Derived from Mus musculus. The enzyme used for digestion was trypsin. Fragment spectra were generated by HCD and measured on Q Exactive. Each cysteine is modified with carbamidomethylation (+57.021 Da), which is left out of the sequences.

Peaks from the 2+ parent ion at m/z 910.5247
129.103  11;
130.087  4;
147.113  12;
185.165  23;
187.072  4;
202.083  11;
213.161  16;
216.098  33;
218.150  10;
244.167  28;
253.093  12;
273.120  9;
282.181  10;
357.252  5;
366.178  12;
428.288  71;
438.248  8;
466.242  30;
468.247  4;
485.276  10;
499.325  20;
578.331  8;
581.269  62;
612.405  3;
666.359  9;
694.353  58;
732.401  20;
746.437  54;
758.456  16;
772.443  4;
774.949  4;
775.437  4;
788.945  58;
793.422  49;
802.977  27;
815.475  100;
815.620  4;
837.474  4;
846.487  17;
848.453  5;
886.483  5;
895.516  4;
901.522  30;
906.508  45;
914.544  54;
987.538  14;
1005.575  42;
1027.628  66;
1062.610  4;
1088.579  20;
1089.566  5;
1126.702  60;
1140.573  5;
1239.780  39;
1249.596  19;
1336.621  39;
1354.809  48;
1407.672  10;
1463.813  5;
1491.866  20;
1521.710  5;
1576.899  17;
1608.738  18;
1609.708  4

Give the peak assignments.
* 815.475 = y8
* 1027.628 = y10
* 581.269 = b5
* 1126.702 = y11
* 694.353 = b6
* 788.945 = b15²⁺
* 914.544 = y9
* 746.437 = y14²⁺
* 793.422 = b7
* 1354.809 = y13
* 906.508 = b8
* 1005.575 = b9
* 1239.780 = y12
* 216.098 = b2
* 466.242 = b4
* 901.522 = p-H2O²⁺
* 244.167 = y2
* 802.977 = y15²⁺
* 185.165 = int IV-CO
* 732.401 = b14²⁺
* 1491.866 = y14
* 758.456 = y7
* 213.161 = int IV
* 147.113 = y1
* 366.178 = int IHD
* 253.093 = int HD
* 202.083 = int GGS
* 129.103 = y1-H2O
* 666.359 = a6
* 438.248 = a4
* 1463.813 = b14
* 357.252 = y3
* 837.474 = b16²⁺
* 130.087 = y1-NH3

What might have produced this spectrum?
SQIHDIVLVGGSTRIPK
Confidence: very high

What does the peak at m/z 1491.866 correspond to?
That's y14 at m/z 1491.866, in other words the last 14 residues (HDIVLVGGSTRIPK), charge 1+.

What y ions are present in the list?
y1, y2, y3, y7, y8, y9, y10, y11, y12, y13, y14 and y15.

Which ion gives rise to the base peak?
Peak at m/z 815.475, assigned y8: the last 8 residues (GGSTRIPK), charge 1+.

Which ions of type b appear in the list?
b2, b4, b5, b6, b7, b8, b9, b14, b15 and b16.